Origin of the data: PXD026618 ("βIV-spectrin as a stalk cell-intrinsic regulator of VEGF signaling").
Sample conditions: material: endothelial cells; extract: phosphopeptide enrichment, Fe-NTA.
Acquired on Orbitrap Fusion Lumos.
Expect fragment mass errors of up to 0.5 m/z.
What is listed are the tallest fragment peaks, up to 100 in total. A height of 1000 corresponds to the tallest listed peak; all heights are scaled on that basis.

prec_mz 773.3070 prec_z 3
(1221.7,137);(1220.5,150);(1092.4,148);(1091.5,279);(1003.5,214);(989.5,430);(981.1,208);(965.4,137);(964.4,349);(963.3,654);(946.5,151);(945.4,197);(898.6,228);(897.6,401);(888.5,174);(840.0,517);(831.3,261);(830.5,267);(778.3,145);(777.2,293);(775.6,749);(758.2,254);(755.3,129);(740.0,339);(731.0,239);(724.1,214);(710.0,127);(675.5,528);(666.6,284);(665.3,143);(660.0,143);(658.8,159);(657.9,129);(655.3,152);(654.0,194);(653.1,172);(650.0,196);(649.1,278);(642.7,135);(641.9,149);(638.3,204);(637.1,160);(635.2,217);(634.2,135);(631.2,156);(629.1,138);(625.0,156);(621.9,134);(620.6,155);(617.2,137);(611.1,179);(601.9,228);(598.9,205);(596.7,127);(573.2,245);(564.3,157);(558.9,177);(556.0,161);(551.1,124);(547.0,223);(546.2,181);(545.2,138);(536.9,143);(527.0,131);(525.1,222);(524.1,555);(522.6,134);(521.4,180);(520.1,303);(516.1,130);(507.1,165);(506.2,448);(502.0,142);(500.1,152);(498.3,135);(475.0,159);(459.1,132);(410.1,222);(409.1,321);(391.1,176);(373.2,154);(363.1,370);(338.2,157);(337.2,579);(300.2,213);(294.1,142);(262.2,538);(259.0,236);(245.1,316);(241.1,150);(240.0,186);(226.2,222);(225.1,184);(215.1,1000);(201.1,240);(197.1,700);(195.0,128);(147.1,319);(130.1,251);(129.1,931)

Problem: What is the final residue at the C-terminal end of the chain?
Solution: Lysine, K.

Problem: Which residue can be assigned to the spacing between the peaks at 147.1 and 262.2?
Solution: Spacing 115.1 -> aspartate (D), residue mass 115.0.

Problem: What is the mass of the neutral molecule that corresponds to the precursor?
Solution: 2316.899 Da. Working: subtract the proton mass 1.00728 from the m/z, then multiply by 3.

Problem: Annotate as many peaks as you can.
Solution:
| m/z | ion |
|---|---|
| 215.1 | a2 |
| 129.1 | y1-H2O |
| 775.6 | y13^2 |
| 963.3 | y8 |
| 262.2 | y2 |
| 675.5 | y11^2 |
| 840.0 | y14^2 or b7 |
| 989.5 | y17-H3PO4^2 |
| 897.6 | y15^2 |
| 740.0 | y12^2 |
| 147.1 | y1 |
| 520.1 | y4 |
| 777.2 | y6 |
| 1091.5 | y9 |
| 649.1 | y5 |
| 225.1 | b2-H2O |
| 546.2 | y9^2 |
| 391.1 | y3 |
| 1220.5 | y10 |
| 1092.4 | y9 13C |
| 778.3 | y6 13C |
| 629.1 | b11-H3PO4^2 |
| 657.9 | b12-H3PO4^2 |

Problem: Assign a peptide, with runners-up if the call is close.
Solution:
* EIS(ph)DDEAEEEKGEKEEEDK (very strong)

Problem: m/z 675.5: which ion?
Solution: m/z 675.5 corresponds to y11^2, i.e. the last 11 residues (EEKGEKEEEDK), charge 2+.